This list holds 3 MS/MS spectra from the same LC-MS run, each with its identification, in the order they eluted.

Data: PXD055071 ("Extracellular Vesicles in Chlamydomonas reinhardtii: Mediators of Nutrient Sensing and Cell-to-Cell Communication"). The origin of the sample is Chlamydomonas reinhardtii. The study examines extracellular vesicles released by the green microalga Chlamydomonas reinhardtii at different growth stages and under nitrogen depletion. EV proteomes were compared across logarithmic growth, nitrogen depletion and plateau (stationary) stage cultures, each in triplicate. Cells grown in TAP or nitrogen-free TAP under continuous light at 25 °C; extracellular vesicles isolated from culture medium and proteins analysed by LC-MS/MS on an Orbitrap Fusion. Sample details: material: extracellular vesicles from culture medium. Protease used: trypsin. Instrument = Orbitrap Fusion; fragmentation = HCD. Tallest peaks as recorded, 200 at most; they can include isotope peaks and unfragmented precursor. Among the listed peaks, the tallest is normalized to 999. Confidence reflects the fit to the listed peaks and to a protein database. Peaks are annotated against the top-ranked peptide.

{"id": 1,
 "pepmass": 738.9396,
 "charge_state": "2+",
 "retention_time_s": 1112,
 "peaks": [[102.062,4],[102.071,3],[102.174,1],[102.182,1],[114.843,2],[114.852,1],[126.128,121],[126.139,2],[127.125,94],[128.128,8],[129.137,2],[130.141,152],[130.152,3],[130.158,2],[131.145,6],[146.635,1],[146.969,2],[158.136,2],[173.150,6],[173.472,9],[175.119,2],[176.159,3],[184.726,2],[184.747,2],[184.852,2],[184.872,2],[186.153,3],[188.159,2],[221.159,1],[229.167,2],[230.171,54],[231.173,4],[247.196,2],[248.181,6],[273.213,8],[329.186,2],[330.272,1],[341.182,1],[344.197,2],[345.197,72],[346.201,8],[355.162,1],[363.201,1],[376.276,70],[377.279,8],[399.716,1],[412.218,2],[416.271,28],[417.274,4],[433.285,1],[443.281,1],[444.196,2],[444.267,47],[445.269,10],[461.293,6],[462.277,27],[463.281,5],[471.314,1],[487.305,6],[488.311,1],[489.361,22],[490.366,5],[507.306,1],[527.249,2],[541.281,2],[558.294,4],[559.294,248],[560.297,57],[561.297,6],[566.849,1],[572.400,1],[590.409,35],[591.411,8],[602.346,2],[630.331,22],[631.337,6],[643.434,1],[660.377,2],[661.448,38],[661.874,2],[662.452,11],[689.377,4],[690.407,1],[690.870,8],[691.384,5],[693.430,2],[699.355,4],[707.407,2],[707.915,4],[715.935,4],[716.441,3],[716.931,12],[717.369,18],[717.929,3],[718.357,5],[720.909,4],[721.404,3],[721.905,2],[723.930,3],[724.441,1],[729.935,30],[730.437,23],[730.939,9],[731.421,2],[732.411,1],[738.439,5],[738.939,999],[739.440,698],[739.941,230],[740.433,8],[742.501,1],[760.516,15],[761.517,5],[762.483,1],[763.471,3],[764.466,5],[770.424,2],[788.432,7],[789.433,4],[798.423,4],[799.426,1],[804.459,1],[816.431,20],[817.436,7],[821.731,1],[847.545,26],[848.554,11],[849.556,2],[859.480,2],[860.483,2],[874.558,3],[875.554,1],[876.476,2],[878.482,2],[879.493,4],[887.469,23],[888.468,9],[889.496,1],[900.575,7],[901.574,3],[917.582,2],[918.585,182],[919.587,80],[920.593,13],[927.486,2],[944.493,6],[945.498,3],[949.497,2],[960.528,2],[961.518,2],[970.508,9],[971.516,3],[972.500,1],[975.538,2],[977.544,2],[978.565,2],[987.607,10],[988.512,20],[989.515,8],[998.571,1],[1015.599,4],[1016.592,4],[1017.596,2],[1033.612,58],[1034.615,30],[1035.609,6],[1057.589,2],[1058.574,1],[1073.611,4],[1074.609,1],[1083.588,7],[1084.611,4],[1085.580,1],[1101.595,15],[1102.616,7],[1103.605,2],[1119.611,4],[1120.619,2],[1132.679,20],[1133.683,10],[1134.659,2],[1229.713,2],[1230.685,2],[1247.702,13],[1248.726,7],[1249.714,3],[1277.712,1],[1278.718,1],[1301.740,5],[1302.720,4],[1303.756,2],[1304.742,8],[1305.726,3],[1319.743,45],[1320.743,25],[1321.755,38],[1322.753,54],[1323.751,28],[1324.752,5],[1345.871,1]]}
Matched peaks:
* 376.28 = y1 +K(tmt)
* 489.36 = y2 +I
* 590.41 = y3 +T
* 661.45 = y4 +A
* 760.52 = y5 +V
* 847.55 = y6 +S
* 918.59 = y7 +A
* 1033.61 = y8 +N(deam)
* 1132.68 = y9 +V
* 566.85 = y9^2+
* 345.20 = b1 +(tmt)-D
* 444.27 = b2 +V
* 559.29 = b3 +N(deam)
* 630.33 = b4 +A
* 717.37 = b5 +S
* 816.43 = b6 +V
* 887.47 = b7 +A
* 988.51 = b8 +T
* 1101.60 = b9 +I
* 572.40 = y3-18
* 643.43 = y4-18
* 742.50 = y5-18
* 900.58 = y7-18
* 1015.60 = y8-18
* 541.28 = b3-18
* 699.36 = b5-18
* 798.42 = b6-18
* 970.51 = b8-18
* 1083.59 = b9-18
* 416.27 = a2
* 788.43 = a6
* 859.48 = a7
* 960.53 = a8
* 1073.61 = a9
* 729.94 = prec-18^2+
* 738.94 = prec^2+
* 230.17 = cleaved tag
* 126.13 = reporter ion
* 127.13 = reporter ion
* 128.13 = reporter ion
* 129.14 = reporter ion
* 130.14 = reporter ion
* 131.15 = reporter ion
* 231.17 = cleaved tag iso1
* 346.20 = b1 iso1
* 377.28 = y1 iso1
* 417.27 = a2 iso1
* 445.27 = b2 iso1
* 490.37 = y2 iso1
* 560.30 = b3 iso1
* 561.30 = b3 iso2
* 591.41 = y3 iso1
* 631.34 = b4 iso1
* 662.45 = y4 iso1
* 730.44 = prec-18^2+ iso1
* 730.94 = prec-18^2+ iso2
* 739.44 = prec^2+ iso1
* 739.94 = prec^2+ iso2
* 761.52 = y5 iso1
* 789.43 = a6 iso1
* 799.43 = b6-18 iso1
* 817.44 = b6 iso1
* 848.55 = y6 iso1
* 849.56 = y6 iso2
* 860.48 = a7 iso1
* 888.47 = b7 iso1
* 901.57 = y7-18 iso1
* 919.59 = y7 iso1
* 920.59 = y7 iso2
* 971.52 = b8-18 iso1
* 989.52 = b8 iso1
* 1034.62 = y8 iso1
* 1074.61 = a9 iso1
* 1133.68 = y9 iso1
Sequence: (tmt)-DVN(deam)ASVATIK(tmt)
Confidence: 99%
Other possibilities: none

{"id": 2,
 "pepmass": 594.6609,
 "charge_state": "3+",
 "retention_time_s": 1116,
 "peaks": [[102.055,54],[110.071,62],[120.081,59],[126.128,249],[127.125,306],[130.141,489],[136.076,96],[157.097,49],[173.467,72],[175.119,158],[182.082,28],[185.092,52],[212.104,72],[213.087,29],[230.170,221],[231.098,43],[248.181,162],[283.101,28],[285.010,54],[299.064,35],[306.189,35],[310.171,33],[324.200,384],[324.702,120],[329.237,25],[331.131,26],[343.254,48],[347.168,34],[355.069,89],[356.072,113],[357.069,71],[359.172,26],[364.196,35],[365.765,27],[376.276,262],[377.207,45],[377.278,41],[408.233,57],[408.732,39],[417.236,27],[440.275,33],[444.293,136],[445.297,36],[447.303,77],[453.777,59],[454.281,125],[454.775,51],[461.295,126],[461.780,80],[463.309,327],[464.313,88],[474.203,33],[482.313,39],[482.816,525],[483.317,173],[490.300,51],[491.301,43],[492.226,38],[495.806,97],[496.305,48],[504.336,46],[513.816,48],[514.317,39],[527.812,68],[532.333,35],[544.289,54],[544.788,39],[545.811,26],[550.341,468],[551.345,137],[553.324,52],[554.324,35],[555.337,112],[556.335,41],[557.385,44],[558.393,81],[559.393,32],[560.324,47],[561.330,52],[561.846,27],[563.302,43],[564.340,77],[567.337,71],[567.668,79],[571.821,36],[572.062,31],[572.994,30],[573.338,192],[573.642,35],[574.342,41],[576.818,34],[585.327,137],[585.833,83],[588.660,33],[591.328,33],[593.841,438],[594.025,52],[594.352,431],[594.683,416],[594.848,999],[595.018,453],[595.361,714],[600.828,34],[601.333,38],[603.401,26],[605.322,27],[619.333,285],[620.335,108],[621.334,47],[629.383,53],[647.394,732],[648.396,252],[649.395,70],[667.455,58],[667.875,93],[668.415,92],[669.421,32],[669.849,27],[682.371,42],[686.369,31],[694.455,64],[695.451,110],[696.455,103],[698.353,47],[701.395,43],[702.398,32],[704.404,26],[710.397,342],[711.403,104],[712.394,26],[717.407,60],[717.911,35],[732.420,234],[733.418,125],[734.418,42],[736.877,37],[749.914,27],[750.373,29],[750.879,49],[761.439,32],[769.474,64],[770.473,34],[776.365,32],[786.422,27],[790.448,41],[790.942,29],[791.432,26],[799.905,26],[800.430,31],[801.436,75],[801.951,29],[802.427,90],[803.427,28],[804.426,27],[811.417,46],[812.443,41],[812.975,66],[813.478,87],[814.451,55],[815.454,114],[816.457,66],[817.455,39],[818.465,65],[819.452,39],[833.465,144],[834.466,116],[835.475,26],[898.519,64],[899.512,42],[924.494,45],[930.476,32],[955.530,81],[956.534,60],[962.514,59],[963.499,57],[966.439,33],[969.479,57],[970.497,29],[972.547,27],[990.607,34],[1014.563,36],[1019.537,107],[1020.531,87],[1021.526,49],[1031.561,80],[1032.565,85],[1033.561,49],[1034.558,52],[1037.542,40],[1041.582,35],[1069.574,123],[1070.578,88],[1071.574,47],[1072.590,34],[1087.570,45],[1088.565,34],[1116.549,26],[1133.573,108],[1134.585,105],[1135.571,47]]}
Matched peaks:
* 376.28 = y1 +K(tmt)
* 463.31 = y2 +S
* 550.34 = y3 +S
* 647.39 = y4 +P
* 324.20 = y4^2+
* 761.44 = y5 +N
* 818.47 = y6 +G
* 377.21 = b1 +(tmt)-M(ox)
* 619.33 = b3 +LE
* 732.42 = b4 +L
* 833.47 = b5 +T
* 962.51 = b6 +E
* 1019.54 = b7 +G
* 1133.57 = b8 +N
* 445.30 = y2-18
* 532.33 = y3-18
* 629.38 = y4-18
* 801.44 = y6-17
* 930.48 = y7-17
* 555.34 = b3-64
* 668.42 = b4-64
* 815.45 = b5-18
* 955.53 = b7-64
* 1069.57 = b8-64
* 1116.55 = b8-17
* 102.06 = E immonium
* 230.17 = cleaved tag
* 126.13 = reporter ion
* 127.13 = reporter ion
* 130.14 = reporter ion
* 324.70 = y4^2+ iso1
* 377.28 = y1 iso1
* 464.31 = y2 iso1
* 551.35 = y3 iso1
* 620.34 = b3 iso1
* 621.33 = b3 iso2
* 648.40 = y4 iso1
* 649.40 = y4 iso2
* 669.42 = b4-64 iso1
* 733.42 = b4 iso1
* 734.42 = b4 iso2
* 816.46 = b5-18 iso1
* 817.46 = b5-18 iso2
* 834.47 = b5 iso1
* 835.48 = b5 iso2
* 956.53 = b7-64 iso1
* 1070.58 = b8-64 iso1
* 1071.57 = b8-64 iso2
* 1134.59 = b8 iso1
Sequence: (tmt)-M(ox)LELTEGNPSSK(tmt) selected as M+2
Confidence: 99%
Other possibilities: none

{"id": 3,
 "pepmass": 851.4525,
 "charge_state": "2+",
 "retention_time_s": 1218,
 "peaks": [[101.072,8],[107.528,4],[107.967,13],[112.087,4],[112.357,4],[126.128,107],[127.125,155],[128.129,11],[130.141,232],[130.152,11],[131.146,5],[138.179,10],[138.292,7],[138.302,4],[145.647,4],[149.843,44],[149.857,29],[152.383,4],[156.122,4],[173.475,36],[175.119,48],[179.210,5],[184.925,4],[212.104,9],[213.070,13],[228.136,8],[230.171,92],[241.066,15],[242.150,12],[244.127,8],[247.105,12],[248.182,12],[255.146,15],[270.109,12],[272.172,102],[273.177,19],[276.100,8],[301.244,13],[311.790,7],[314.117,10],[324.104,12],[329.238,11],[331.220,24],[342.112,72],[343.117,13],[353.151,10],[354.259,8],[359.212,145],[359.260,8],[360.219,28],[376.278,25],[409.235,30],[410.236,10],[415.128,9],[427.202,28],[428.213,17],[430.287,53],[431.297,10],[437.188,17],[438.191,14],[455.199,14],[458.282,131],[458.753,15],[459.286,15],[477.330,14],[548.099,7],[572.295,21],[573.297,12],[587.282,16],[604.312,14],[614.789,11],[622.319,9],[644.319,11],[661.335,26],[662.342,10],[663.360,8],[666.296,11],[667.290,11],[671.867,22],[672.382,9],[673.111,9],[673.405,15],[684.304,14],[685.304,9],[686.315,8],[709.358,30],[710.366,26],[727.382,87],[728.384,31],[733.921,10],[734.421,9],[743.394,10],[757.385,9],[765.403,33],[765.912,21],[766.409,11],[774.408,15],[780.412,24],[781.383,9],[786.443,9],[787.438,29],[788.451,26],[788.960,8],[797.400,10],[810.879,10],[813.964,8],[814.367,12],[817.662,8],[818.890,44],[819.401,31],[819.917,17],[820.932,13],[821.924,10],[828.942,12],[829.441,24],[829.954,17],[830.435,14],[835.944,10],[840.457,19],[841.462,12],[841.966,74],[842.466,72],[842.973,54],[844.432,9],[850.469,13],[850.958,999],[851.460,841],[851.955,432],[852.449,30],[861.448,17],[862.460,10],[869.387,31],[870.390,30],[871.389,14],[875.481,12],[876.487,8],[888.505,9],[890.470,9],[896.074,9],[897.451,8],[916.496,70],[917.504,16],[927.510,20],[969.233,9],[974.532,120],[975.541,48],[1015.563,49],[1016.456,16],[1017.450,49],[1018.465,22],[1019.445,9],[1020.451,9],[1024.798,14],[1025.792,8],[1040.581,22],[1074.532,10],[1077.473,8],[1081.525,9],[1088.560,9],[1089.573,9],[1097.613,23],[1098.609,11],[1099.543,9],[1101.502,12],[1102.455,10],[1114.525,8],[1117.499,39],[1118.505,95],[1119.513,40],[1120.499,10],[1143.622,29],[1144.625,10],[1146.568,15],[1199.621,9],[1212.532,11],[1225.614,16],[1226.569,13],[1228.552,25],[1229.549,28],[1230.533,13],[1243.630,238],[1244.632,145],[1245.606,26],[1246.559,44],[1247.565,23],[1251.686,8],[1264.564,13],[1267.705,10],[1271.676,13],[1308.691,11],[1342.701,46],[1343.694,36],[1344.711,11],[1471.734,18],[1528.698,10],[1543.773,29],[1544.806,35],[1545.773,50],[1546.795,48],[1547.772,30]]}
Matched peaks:
* 175.12 = y1 +R
* 604.31 = y6
* 661.34 = y7 +G
* 774.41 = y8 +L
* 861.45 = y9 +S
* 974.53 = y10 +L
* 1089.57 = y11 +D
* 1146.57 = y12 +G
* 1243.63 = y13 +P
* 622.32 = y13^2+
* 1342.70 = y14 +V
* 359.21 = b1 +(tmt)-E
* 458.28 = b2 +V
* 727.38 = b5 +PGD
* 840.46 = b6 +L
* 927.51 = b7 +S
* 1040.58 = b8 +L
* 1097.61 = b9 +G
* 1251.69 = b11 +PG
* 587.28 = y6-17
* 757.39 = y8-17
* 844.43 = y9-17
* 1225.61 = y13-18
* 709.36 = b5-18
* 331.22 = a1
* 430.29 = a2
* 841.97 = prec-18^2+
* 850.96 = prec^2+
* 212.10 = internal GPG
* 270.11 = internal PGD
* 112.09 = R-17 immonium
* 230.17 = cleaved tag
* 126.13 = reporter ion
* 127.13 = reporter ion
* 128.13 = reporter ion
* 130.14 = reporter ion
* 131.15 = reporter ion
* 360.22 = b1 iso1
* 459.29 = b2 iso1
* 662.34 = y7 iso1
* 710.37 = b5-18 iso1
* 728.38 = b5 iso1
* 841.46 = b6 iso1
* 842.47 = prec-18^2+ iso1
* 842.97 = prec-18^2+ iso2
* 851.46 = prec^2+ iso1
* 851.96 = prec^2+ iso2
* 975.54 = y10 iso1
* 1098.61 = b9 iso1
* 1244.63 = y13 iso1
* 1343.69 = y14 iso1
Sequence: (tmt)-EVPGDLSLGPGSSTR selected as M+1
Confidence: 90%
Other possibilities: none